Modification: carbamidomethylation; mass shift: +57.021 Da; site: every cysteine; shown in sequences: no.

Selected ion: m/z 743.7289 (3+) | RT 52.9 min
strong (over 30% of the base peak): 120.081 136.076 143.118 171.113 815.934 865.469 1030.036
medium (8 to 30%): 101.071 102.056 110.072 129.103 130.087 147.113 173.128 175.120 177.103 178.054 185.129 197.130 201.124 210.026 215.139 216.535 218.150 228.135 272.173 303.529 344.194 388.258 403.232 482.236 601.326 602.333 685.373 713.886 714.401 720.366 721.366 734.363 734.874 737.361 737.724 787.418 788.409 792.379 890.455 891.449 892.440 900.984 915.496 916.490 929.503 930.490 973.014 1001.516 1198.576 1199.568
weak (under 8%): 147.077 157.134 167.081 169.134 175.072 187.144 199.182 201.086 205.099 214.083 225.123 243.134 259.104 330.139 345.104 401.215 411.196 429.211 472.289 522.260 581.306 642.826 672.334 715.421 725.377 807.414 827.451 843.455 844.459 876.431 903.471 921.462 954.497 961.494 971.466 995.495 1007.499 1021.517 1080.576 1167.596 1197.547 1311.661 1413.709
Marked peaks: 102.06 (immonium E), 120.08 (immonium F), 129.10 (y1-H2O), 130.09 (y1-NH3), 143.12 (a2), 147.11 (y1), 157.13 (IA-CO internal), 171.11 (b2), 177.10 (GF-CO internal), 185.13 (IA internal), 201.12 (y2-NH3), 205.10 (GF internal), 218.15 (y2), 228.14 (b3), 259.10 (GGSG internal), 388.26 (y4), 401.22 (a6), 411.20 (b6-H2O), 429.21 (b6), 482.24 (b7-H2O), 581.31 (b8-H2O), 685.37 (y13++), 713.89 (y14++), 737.72 (p-H2O+++), 787.42 (y15++), 807.41 (y16-NH3++), 815.93 (y16++), 865.47 (y17++), 900.98 (y18++), 903.47 (y9), 921.46 (b20++), 929.50 (y19++), 973.01 (y20++), 1001.52 (y21++), 1021.52 (y22-NH3++), 1030.04 (y22++)
Peptide call: GIGGSGAVGFGPNRVESIADAVAK
Confidence: firm, 99%
PTMs: none
Elemental formula: C96H157N29O32
Mass error: +4.4 ppm
Explained intensity: 55%
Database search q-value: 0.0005
Order taken from the database: G1-I2, P12-V15, E16-D20, A21-V22

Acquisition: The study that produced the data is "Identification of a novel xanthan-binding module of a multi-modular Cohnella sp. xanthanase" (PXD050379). Source organism: Cohnella sp. Recorded for this sample: strain: 56 VKM B-36720; genome: JAZDQE000000000; material: culture supernatant (secretome); extract: in-gel tryptic digest. The protein sample was treated with trypsin for digestion. Peptides were fragmented with HCD and the spectra were recorded on Q Exactive HF.